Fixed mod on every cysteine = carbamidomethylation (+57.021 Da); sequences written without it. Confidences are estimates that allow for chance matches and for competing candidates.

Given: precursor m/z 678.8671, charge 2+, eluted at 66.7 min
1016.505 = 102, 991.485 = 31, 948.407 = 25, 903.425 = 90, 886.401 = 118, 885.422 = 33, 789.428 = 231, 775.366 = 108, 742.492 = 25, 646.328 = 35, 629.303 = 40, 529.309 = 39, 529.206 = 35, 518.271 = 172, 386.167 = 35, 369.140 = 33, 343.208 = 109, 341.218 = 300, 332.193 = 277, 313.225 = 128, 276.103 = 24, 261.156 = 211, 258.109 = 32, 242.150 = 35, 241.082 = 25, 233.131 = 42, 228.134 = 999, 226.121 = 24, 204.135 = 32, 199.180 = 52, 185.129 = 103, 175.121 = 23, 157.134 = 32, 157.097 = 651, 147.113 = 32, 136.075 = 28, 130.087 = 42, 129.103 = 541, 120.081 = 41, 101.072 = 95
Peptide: [+43.0058]-LALLQEQWAGGK [99%]
Formula: C61H97N17O18
Explained intensity: 84%
Protein match: Steroid receptor RNA activator 1 (SRA1, Q9HD15)
Measured neutral mass: 1355.720 Da
Fragment assignments: b2 228.134, b1 157.097, a1 129.103, b3 341.218, y4 332.193, y3 261.156, y5 518.271, a3 313.225, y8-NH3 886.401, y7 775.366, internal AL 185.129, y9 1016.505, Q immonium 101.072, y8 903.425, y1-NH3 130.087, y6-NH3 629.303, internal QEQ 386.167, y6 646.328, internal LQ 242.150, y8-H2O 885.422, y1 147.113, internal AL-CO 157.134, y2 204.135, internal QE 258.109

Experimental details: The sample comes from Homo sapiens. Sample conditions: material: lung tissue; clinical group: lung squamous cell carcinoma tumor; method: label-free LC-MS/MS, Q Exactive, basic reversed-phase fractionation; fraction: bRPLC fraction 07. Peptides were generated by digestion with trypsin. Spectra were acquired by HCD fragmentation.